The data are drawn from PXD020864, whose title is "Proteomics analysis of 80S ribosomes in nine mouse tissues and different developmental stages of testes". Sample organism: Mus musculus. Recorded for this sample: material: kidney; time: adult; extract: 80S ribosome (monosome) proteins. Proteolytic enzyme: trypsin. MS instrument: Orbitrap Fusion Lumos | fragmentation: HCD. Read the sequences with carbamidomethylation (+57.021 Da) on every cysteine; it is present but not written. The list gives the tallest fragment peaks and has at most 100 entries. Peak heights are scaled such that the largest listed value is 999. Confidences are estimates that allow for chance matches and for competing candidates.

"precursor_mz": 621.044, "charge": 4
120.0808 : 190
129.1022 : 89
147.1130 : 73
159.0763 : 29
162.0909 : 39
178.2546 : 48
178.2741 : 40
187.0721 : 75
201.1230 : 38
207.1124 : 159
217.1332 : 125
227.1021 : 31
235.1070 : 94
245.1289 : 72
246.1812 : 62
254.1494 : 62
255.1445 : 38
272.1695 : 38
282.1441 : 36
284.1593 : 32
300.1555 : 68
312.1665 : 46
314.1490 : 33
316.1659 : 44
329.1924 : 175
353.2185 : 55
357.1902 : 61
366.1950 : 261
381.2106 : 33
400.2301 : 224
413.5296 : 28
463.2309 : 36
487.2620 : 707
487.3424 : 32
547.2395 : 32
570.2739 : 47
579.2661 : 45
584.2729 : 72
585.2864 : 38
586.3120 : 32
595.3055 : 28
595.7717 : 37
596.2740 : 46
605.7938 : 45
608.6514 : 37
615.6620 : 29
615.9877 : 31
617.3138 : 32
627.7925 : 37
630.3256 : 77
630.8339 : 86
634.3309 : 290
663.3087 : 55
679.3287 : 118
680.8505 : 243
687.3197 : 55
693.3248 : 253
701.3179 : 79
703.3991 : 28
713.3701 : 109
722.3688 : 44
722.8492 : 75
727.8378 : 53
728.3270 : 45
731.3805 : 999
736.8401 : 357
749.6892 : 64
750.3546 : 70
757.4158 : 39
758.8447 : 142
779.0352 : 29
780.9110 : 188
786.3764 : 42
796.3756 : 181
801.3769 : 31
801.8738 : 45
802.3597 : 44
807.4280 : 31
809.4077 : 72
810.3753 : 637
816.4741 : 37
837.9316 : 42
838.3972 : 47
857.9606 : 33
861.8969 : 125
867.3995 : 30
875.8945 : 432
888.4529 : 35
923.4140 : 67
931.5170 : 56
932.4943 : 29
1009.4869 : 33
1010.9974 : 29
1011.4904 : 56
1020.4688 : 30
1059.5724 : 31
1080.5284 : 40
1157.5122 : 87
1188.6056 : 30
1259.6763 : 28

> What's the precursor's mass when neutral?
The expression (m/z − 1.00728) × 4 evaluates to 2480.147 Da.

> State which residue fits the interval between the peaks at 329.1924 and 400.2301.
Observed difference: 71.0377. Matching residue: alanine (A). Residue mass: 71.0371.

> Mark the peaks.
272.1695 y_2 +PR, 329.1924 y_3 +G, 400.2301 y_4 +A, 487.2620 y_5 +S, 634.3309 y_6 +F, 731.3805 y_7 +P, 366.1950 y_7(2+), 1009.4869 y_9 +FM, 1080.5284 y_10 +A, 809.4077 y_14(2+), 837.9316 y_15(2+) +G, 888.4529 y_16(2+) +T, 1010.9974 y_18(2+) +NM, 749.6892 y_20(3+) +PE, 235.1070 b_2 +FS, 1020.4688 b_9, 1157.5122 b_10 +H, 579.2661 b_10(2+), 627.7925 b_11(2+) +P, 701.3179 b_12(2+) +F, 736.8401 b_13(2+) +A, 810.3753 b_14(2+) +F, 875.8945 b_15(2+) +M, 584.2729 b_15(3+), 255.1445 y_2-NH3, 312.1665 y_3-NH3, 617.3138 y_6-NH3, 713.3701 y_7-H2O, 357.1902 y_7-H2O(2+), 605.7938 y_11-NH3(2+), 722.8492 y_13-NH3(2+), 314.1490 b_3-H2O, 727.8378 b_13-H2O(2+), 728.3270 b_13-NH3(2+), 801.3769 b_14-H2O(2+), 801.8738 b_14-NH3(2+), 207.1124 a_2, 159.0763 int(TG), 217.1332 int(PF-CO), 227.1021 int(PE), 245.1289 int(PF), 316.1659 int(PFA), 463.2309 int(PFAF), 120.0808 imm(F), 1011.4904 y_18(2+) 13C

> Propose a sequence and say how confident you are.
FSPENMTGRHPFAFMPFSAGPR, probability 99%
Likely also present: EGIVTTAEQDIKEDIAK [z=3] - 147.1130 y_1, 187.0721 b_2, 300.1555 b_3, 703.3991 y_6, 1059.5724 y_9, 1188.6056 y_10